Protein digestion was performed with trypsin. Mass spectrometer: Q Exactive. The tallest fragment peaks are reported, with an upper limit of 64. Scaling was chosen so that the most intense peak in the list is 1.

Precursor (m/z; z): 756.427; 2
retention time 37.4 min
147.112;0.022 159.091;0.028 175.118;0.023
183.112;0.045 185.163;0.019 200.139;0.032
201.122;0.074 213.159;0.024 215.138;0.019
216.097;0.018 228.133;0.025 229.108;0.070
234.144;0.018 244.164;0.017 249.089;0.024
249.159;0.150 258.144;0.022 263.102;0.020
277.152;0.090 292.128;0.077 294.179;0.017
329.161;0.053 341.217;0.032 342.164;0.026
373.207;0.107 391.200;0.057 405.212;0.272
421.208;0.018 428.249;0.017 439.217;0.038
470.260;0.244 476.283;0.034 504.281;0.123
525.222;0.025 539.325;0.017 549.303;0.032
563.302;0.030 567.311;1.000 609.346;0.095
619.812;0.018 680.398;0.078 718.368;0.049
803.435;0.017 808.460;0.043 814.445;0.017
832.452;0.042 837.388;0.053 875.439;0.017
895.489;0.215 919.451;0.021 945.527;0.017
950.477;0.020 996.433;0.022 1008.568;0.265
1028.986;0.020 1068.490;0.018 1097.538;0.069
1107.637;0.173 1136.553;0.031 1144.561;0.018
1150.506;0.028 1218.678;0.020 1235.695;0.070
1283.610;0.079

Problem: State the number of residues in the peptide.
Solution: 13 residues in total.

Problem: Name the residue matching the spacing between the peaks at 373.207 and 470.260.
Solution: The difference is 97.053, which corresponds to proline (P), residue mass 97.053.

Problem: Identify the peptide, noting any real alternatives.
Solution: IYQVLSQIPPPEK - near certain, 99%

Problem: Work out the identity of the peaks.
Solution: y1 = 147.112; internal LS-H2O = 183.112; internal VL-CO = 185.163; internal QV-CO = 200.139; internal LS = 201.122; internal VL = 213.159; internal SQ = 216.097; internal QV = 228.133; a2 = 249.159; y2-H2O = 258.144; b2 = 277.152; internal YQ = 292.128; internal QVL = 341.217; y3 = 373.207; b3 = 405.212; internal PPPE = 421.208; internal QVLS = 428.249; y4 = 470.260; a4 = 476.283; b4 = 504.281; y5-H2O = 549.303; y5 = 567.311; y11-H2O++ = 609.346; y6 = 680.398; y7 = 808.460; b7-H2O = 814.445; b7 = 832.452; y8 = 895.489; y9 = 1008.568; y10 = 1107.637; b11-H2O = 1218.678; y11 = 1235.695

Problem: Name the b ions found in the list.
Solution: b2, b3, b4 and b7.